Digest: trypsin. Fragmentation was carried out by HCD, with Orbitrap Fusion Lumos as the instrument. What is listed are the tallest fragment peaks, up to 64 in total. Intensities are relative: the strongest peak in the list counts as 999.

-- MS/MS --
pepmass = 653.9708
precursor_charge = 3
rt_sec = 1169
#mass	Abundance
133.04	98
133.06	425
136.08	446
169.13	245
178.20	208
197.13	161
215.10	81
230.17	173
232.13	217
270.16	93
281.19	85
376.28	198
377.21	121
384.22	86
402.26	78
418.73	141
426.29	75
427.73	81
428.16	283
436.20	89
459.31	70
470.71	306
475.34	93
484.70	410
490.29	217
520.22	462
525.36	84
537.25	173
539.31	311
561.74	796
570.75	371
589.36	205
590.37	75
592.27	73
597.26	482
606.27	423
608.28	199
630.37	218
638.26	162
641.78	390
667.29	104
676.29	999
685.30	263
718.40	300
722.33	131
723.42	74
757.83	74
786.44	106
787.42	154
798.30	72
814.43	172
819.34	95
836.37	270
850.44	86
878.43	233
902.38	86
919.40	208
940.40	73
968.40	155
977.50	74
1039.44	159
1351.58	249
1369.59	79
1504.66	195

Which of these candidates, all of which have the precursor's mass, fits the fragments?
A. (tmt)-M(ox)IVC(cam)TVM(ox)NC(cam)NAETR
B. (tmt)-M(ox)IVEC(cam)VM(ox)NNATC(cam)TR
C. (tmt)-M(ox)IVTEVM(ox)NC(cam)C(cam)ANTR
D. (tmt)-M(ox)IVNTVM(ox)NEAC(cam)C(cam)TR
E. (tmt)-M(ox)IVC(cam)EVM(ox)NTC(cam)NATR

Answer B: (tmt)-M(ox)IVEC(cam)VM(ox)NNATC(cam)TR. How many b and y ions does each candidate match? 5 for A, 11 for B, 3 for C, 4 for D and 8 for E.

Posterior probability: 99%
Annotation:
436.20,y3
537.25,y4
608.28,y5
722.33,y6
836.37,y7
377.21,b1
490.29,b2
589.36,b3
718.40,b4
878.43,b5
977.50,b6
520.22,y4-NH3
819.34,y7-NH3
919.40,y8-CH4SO
426.29,b2-CH4SO
525.36,b3-CH4SO
814.43,b5-CH4SO
850.44,a5
133.04,imm C(cam)
230.17,cleaved tag